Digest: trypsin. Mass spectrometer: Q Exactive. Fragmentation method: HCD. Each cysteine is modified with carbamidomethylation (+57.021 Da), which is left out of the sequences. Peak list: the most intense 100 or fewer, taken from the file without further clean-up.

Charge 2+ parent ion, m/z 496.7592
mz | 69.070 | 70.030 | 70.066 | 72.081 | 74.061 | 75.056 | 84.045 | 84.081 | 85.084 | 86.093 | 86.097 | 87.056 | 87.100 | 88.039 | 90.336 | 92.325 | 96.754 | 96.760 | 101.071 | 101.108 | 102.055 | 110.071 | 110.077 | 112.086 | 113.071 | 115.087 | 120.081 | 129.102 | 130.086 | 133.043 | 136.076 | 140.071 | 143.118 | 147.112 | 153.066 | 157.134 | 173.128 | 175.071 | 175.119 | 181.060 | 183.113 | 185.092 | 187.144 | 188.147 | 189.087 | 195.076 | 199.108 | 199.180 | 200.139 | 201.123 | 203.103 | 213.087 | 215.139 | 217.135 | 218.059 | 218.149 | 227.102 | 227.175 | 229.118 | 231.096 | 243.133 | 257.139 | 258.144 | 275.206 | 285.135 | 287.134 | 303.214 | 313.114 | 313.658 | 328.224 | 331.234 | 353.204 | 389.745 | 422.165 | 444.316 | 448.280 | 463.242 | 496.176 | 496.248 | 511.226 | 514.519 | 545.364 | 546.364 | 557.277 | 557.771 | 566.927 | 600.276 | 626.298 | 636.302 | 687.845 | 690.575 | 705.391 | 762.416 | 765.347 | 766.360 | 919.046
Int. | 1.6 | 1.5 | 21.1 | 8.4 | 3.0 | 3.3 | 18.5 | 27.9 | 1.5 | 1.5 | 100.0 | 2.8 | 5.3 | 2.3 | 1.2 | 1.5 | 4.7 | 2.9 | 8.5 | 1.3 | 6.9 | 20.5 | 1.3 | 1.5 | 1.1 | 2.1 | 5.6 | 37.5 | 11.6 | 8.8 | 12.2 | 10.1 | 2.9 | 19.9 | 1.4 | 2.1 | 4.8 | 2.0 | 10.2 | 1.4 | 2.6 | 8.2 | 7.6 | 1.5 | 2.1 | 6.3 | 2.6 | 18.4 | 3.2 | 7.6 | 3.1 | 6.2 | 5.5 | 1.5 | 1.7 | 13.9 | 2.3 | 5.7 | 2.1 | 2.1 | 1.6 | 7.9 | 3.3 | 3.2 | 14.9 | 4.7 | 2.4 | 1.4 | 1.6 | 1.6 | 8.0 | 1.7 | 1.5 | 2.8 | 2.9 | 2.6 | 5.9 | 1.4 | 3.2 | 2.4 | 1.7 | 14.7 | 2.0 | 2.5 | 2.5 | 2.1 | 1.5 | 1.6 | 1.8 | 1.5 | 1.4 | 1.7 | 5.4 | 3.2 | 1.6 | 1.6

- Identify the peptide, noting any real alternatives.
  #1 ETGCTILAK	0.99

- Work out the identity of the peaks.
  imm. T: 74.061
imm. E-18: 84.045
imm. K-17: 84.081
imm. K-17 M+1: 85.084
imm. L/I: 86.097
imm. L/I M+1: 87.100
imm. K: 101.108
a_1: 102.055
y_1-18: 129.102
y_1-17: 130.086
imm. C(cam): 133.043
y_1: 147.112
y_2-18: 200.139
y_2-17: 201.123
a_2: 203.103
b_2-18: 213.087
y_2: 218.149
b_2: 231.096
internal TIL: 328.224
y_3: 331.234
y_6(2+): 353.204
y_4: 444.316
y_5: 545.364
y_5 M+1: 546.364
y_6: 705.391
y_7: 762.416

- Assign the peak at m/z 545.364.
  The identity of the m/z 545.364 peak is y_5: the last 5 residues (TILAK), charge 1+.

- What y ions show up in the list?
  y1, y2, y3, y4, y5, y6 and y7.